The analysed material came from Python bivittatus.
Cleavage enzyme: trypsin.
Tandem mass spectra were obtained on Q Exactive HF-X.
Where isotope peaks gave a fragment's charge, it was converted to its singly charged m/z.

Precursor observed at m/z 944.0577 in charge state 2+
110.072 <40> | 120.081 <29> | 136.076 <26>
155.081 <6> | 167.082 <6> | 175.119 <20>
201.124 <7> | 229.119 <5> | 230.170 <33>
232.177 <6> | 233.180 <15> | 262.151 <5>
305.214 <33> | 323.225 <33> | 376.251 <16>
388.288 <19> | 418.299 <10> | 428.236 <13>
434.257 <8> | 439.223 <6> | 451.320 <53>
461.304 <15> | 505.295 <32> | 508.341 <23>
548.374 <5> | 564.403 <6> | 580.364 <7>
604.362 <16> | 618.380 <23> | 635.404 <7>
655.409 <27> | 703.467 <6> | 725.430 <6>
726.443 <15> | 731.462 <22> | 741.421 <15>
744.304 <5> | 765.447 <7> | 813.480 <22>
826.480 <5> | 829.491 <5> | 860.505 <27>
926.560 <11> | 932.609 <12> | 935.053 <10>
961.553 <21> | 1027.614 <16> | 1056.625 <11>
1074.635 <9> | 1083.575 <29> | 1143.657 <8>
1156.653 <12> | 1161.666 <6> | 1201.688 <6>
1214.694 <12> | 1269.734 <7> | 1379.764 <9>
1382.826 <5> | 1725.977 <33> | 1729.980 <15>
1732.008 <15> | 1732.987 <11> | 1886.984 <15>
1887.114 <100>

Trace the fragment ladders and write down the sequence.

Neutral mass 1886.101 Da (precursor m/z 944.0577, 2+).

From the C-terminus, the y series, with water plus one proton (19.018) as its origin:
y1 451.320: +432.302 = K(+304.21)
y2 508.341: +57.021 = G
y3 655.409: +147.068 = F
y4 726.443: +71.034 = A
y5 813.480: +87.037 = S
y6 926.560: +113.080 = L/I
y7 1027.614: +101.054 = T
y8 1156.653: +129.039 = E
y9 1269.734: +113.081 = L/I
y10 1382.826: +113.092 = L/I
Delta (MH+ - last y): 504.28 = a gap that could be A + E, after taking off the terminal +304.21

b ladder from the N-terminus, baseline proton = 1.007:
b1 376.251: +375.244 = A with the terminal +304.21
b2 505.295: +129.044 = E
b3 618.380: +113.085 = L/I
b4 731.462: +113.082 = L/I
b5 860.505: +129.043 = E
b6 961.553: +101.048 = T
b7 1074.635: +113.082 = L/I
b8 1161.666: +87.031 = S
b10 1379.764: +218.098 = a gap that could be A + F
Remaining mass between the last b ion and MH+ - H2O: 489.33 = a gap that could be G + K(+304.21)

For the matched peptide, (tmtpro)-AELLETLSAFGK(tmtpro), the calculated mass is 1886.101 Da. Caveat: nothing in these steps tells L from I.

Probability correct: 0.99
Marked peaks:
  451.320 y1
  508.341 y2
  655.409 y3
  726.443 y4
  813.480 y5
  926.560 y6
  1027.614 y7
  1156.653 y8
  1269.734 y9
  1382.826 y10
  376.251 b1
  505.295 b2
  618.380 b3
  731.462 b4
  860.505 b5
  961.553 b6
  1074.635 b7
  1161.666 b8
  1379.764 b10
  1056.625 b7-H2O
  1143.657 b8-H2O
  1214.694 b9-H2O
  703.467 a4
  935.053 precursor-H2O++
  1887.114 precursor
  201.124 int LS
  120.081 imm. F
  305.214 intact tag